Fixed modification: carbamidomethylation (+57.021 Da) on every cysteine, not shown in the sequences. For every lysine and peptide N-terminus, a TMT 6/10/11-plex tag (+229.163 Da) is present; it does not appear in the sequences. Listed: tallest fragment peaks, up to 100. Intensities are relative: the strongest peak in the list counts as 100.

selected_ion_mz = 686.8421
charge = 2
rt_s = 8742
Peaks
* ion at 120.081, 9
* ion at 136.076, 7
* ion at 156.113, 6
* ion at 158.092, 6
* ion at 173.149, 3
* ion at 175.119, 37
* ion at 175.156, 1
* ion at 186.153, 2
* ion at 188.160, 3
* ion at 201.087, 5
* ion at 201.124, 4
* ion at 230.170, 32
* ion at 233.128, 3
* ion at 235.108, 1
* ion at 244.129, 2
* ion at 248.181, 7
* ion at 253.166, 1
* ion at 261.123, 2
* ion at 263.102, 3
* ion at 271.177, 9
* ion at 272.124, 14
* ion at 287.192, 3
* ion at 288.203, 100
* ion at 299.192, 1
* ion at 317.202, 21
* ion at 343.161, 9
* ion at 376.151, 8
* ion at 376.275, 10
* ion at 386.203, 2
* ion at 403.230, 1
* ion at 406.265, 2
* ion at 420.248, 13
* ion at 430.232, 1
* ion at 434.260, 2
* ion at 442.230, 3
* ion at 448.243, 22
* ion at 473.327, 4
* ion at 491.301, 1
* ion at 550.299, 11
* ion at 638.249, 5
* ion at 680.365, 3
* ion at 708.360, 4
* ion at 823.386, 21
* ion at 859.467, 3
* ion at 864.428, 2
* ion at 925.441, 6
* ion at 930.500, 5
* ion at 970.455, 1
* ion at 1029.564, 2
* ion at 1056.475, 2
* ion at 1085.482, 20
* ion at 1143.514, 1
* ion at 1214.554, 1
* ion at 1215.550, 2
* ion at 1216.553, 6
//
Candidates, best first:
1) SMPYDFDIR, 99%
PTMs: only the fixed ones
Formula: C59[13C]4H94N13[15N]O18S
Mass error: +0.1 ppm
Share of listed intensity explained: 77%
Bonds covered: 7 of 8
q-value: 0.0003
Species: Homo sapiens
Precursor neutral mass: 1371.670 Da
Order not shown by the fragments: P3-Y4
Labelled peaks: 120.08 is imm F; 136.08 is imm Y; 158.09 is y1-NH3; 175.12 is y1; 230.17 is tag ion; 233.13 is PY-CO internal; 235.11 is DF-CO internal; 261.12 is PY internal; 263.10 is DF internal; 271.18 is y2-NH3; 288.20 is y2; 317.20 is b1; 376.15 is PYD internal; 386.20 is y3-NH3; 403.23 is y3; 420.25 is a2; 430.23 is b2-H2O; 448.24 is b2; 550.30 is y4; 638.25 is PYDFD internal; 680.37 is a4; 708.36 is b4; 823.39 is b5; 925.44 is y7; 970.46 is b6; 1056.48 is y8; 1085.48 is b7

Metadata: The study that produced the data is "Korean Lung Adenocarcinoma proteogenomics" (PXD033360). Species: Homo sapiens. Experimental condition: material: lung tissue; clinical group: never-smoker lung adenocarcinoma without EGFR or ALK alteration; extract: tryptic peptides, high-pH reversed-phase fraction, global proteome; fraction: 10. The proteins had been digested by trypsin. Recorded with HCD fragmentation (instrument: Q Exactive).